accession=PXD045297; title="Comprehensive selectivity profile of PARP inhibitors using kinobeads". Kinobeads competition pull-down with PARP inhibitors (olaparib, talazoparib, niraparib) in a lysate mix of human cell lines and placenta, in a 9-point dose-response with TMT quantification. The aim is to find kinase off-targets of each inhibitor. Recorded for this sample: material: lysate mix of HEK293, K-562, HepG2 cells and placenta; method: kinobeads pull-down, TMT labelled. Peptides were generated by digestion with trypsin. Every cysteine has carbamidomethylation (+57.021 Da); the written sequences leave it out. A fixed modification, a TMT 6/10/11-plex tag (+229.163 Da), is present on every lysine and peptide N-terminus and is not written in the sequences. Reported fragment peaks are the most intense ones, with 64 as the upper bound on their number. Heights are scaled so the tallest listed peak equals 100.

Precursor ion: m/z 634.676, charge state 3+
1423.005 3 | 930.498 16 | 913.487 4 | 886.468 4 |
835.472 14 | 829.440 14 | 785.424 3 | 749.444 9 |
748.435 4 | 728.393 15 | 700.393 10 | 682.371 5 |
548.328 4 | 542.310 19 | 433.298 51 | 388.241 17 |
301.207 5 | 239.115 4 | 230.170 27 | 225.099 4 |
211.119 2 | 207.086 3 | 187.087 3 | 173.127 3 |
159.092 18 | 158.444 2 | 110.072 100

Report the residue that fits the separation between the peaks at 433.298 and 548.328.
Gap: 115.030 | Match: aspartate (D) | Residue mass: 115.027

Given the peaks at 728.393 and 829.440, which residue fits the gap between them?
The spacing comes out at 101.047. That corresponds to threonine (T), residue mass 101.048.

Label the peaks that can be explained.
110.072 = immonium H; 433.298 = y2; 230.170 = whole tag; 542.310 = b4; 159.092 = immonium W; 388.241 = b2; 930.498 = b7; 728.393 = b5; 835.472 = y6; 829.440 = b6; 301.207 = b1; 748.435 = y5; 225.099 = int(HS); 548.328 = y3; 239.115 = int(TH); 207.086 = int(HS-H2O); 211.119 = int(TH-CO)

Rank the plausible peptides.
ASPGWTTHSISDGK (near certain)

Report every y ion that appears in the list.
y2, y3, y5 and y6.

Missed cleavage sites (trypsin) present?
No missed cleavages.

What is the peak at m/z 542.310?
The peak at m/z 542.310 is b4: the first 4 residues (ASPG), charge 1+.

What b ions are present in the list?
b1, b2, b4, b5, b6 and b7.